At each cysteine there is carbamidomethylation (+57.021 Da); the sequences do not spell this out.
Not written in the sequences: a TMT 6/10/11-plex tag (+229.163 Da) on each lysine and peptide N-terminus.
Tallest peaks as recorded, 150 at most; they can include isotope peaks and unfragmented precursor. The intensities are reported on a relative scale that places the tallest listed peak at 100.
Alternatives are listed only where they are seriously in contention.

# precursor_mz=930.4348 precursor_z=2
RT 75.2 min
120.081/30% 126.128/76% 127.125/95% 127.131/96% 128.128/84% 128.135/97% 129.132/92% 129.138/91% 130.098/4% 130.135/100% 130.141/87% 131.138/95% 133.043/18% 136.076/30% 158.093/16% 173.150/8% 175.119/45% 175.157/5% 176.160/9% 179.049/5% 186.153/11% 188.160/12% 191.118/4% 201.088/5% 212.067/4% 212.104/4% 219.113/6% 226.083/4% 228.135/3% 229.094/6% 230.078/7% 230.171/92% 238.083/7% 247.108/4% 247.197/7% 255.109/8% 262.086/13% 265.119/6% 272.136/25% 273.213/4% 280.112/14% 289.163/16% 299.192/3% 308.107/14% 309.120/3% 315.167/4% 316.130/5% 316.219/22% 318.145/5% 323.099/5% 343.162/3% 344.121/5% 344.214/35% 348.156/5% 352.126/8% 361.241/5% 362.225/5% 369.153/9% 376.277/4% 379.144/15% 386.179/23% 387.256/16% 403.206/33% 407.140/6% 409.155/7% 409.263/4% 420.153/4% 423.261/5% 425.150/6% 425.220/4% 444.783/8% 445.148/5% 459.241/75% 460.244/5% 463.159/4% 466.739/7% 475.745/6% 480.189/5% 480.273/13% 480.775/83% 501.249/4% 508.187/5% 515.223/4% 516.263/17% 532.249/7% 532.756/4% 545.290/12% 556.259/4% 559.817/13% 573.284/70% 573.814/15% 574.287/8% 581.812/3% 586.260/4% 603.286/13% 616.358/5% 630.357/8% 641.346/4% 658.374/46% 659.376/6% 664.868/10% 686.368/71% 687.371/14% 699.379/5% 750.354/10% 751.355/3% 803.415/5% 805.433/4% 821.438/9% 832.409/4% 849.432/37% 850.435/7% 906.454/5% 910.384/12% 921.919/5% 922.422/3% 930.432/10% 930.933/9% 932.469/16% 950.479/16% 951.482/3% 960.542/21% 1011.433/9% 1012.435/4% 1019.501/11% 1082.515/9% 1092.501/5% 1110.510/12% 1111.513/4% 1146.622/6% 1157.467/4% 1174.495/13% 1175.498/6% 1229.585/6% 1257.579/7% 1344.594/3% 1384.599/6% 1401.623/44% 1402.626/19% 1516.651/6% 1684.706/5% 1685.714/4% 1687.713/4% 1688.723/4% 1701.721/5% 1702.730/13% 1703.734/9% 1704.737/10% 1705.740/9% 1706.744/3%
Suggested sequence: NDGGIYTCFAENNR
Estimated confidence: 99%
Modifications: only the fixed ones; Chemical formula: C75[13C]4H119N22[15N]O27S; Precursor error: +4.3 ppm; Backbone bonds with an ion: 13 of 13; Organism: Mus musculus; Measured neutral mass: 1858.855 Da; Order not shown by the fragments: none
Peak assignments: imm. F (120.081); tag reporter (126.128); tag reporter (127.125); tag reporter (127.131); tag reporter (128.128); tag reporter (128.135); tag reporter (129.132); tag reporter (129.138); tag reporter (130.135); tag reporter (130.141); tag reporter (131.138); imm. C(cam) (133.043); imm. Y (136.076); y1-NH3 (158.093); y1 (175.119); int. FA-CO (191.118); int. AE (201.088); int. FA (219.113); int. GGI (228.135); int. NN (229.094); int. DGG (230.078); tag ion (230.171); int. YT-H2O (247.108); int. TC (262.086); int. YT (265.119); y2-NH3 (272.136); int. CF-CO (280.112); y2 (289.163); int. CF (308.107); a1 (316.219); int. DGGI (343.162); b1 (344.214); int. FAE (348.156); int. CFA (379.144); y3-NH3 (386.179); y3 (403.206); int. YTC-H2O (407.140); int. TCF (409.155); int. YTC (425.150); b2 (459.241); b2 isotope (460.244); int. TCFA (480.189); int. CFAE (508.187); y4-NH3 (515.223); b3 (516.263); y4 (532.249); a4 (545.290); b4-NH3 (556.259); b4 (573.284); b4 isotope (574.287); y5-NH3 (586.260); y5 (603.286); a5 (658.374); a5 isotope (659.376); b5 (686.368); b5 isotope (687.371); y6 (750.354); y6 isotope (751.355); a6 (821.438); b6-NH3 (832.409); b6 (849.432); b6 isotope (850.435); y7 (910.384); precursor-NH3^2 (921.919); precursor-NH3^2 isotope (922.422); precursor^2 (930.432); precursor^2 isotope (930.933); b7-H2O (932.469); b7 (950.479); b7 isotope (951.482); y8 (1011.433); y8 isotope (1012.435); a8 (1082.515); b8-H2O (1092.501); b8 (1110.510); b8 isotope (1111.513); y9-NH3 (1157.467); y9 (1174.495); y9 isotope (1175.498); a9 (1229.585); b9 (1257.579); y11 (1344.594); y12-NH3 (1384.599); y12 (1401.623); y12 isotope (1402.626); y13 (1516.651)

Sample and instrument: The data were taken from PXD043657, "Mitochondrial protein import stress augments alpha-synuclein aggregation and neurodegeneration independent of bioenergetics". Taxon: Mus musculus. The sample: material: spinal cord, Triton X-100 insoluble fraction; extract: 0.5% Triton X-100 insoluble fraction. The protein sample was treated with trypsin for digestion. Which instrument? Orbitrap Fusion Lumos.